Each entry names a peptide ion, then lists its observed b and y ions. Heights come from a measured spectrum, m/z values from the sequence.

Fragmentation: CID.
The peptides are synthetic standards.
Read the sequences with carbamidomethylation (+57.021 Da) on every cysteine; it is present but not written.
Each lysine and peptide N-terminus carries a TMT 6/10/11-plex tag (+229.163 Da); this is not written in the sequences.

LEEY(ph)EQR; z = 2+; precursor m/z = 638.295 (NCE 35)
303.1775	639	y2
338.1285	10	y4 2+
343.2543	210	b1
432.2201	10	y3
472.2969	360	b2
601.3395	450	b3
675.2498	260	y4
804.2924	210	y5
844.3691	210	b4
933.3350	40	y6
973.4117	999	b5
1101.4703	390	b6

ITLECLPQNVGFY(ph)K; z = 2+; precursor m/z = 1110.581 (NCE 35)
343.2543	80	b1
376.2757	90	y1
444.3019	110	b2
557.3860	120	b3
582.7863	10	y7 2+
619.3054	80	y2
631.3126	20	y8 2+
686.4286	290	b4
687.8547	90	y9 2+
766.3738	120	y3
767.8700	20	y10 2+
823.3953	599	y4
832.3913	20	y11 2+
846.4592	460	b5
888.9333	40	y12 2+
922.4637	220	y5
939.4572	40	y13 2+
959.5433	889	b6
1036.5066	240	y6
1056.5961	240	b7
1164.5652	140	y7
1184.6547	140	b8
1261.6179	999	y8
1298.6976	160	b9
1374.7020	110	y9
1397.7660	380	b10
1454.7875	90	b11
1534.7327	50	y10
1601.8558	60	b12
1663.7753	40	y11
1776.8594	30	y12
1844.8855	40	b13
1877.9070	70	y13

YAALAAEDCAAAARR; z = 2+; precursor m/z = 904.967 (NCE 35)
388.2032	10	y7 2+
393.2336	80	b1
445.7167	10	y8 2+
464.2707	100	b2
473.2943	20	y4
510.2380	10	y9 2+
535.3077	150	b3
544.3314	20	y5
545.7565	10	y10 2+
615.3685	20	y6
637.8171	10	y12 2+
648.3918	210	b4
673.3357	20	y13 2+
708.8542	40	y14 2+
719.4290	190	b5
775.3992	739	y7
790.4661	150	b6
817.9116	200	b14 2+
890.4261	100	y8
919.5087	150	b7
1019.4687	10	y9
1034.5356	999	b8
1090.5059	40	y10
1161.5430	30	y11
1194.5663	20	b9
1265.6034	20	b10
1274.6270	20	y12
1336.6405	50	b11
1345.6641	10	y13
1407.6776	40	b12
1416.7012	20	y14
1478.7147	30	b13
1634.8158	300	b14

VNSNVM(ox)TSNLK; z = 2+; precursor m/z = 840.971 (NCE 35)
376.2757	500	y1
644.3565	500	b4
743.4249	500	b5
791.4824	999	y5